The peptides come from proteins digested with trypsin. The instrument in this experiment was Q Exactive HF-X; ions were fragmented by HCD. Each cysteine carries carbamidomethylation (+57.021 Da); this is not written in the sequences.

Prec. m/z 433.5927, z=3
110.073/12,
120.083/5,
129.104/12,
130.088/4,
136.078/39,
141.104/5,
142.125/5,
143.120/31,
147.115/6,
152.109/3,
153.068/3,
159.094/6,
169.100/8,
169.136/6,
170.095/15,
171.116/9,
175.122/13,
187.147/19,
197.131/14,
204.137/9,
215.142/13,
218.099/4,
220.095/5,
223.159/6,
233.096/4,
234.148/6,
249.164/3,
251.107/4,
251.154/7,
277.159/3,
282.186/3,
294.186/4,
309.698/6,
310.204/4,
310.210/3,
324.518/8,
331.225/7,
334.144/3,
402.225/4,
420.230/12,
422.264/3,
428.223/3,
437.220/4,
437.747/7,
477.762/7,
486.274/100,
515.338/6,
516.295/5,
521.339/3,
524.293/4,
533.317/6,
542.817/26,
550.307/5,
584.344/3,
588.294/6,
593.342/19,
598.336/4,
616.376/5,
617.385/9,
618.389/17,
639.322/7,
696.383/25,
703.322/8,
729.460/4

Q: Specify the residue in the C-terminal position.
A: R (arginine).

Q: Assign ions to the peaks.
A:
* 486.274 = y_8++
* 542.817 = y_9++
* 187.147 = a_2+
* 593.342 = y_10++
* 197.131 = b_2-H2O+
* 175.122 = y_1+
* 215.142 = b_2+
* 324.518 = y_8+++
* 437.747 = y_7++
* 331.225 = y_2+
* 477.762 = y_8-NH3++
* 402.225 = y_6++
* 282.186 = internal-IPA

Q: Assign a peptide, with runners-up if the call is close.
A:
#1 LTIPALTEERR 0.99
Further peaks fit a co-eluting peptide: HLADLLGK (2+, m/z 433.76): y_1+ 147.115, y_2+ 204.137, b_2+ 251.154, b_4+ 437.220, b_5+ 550.307, y_6+ 616.376, y_7+ 729.460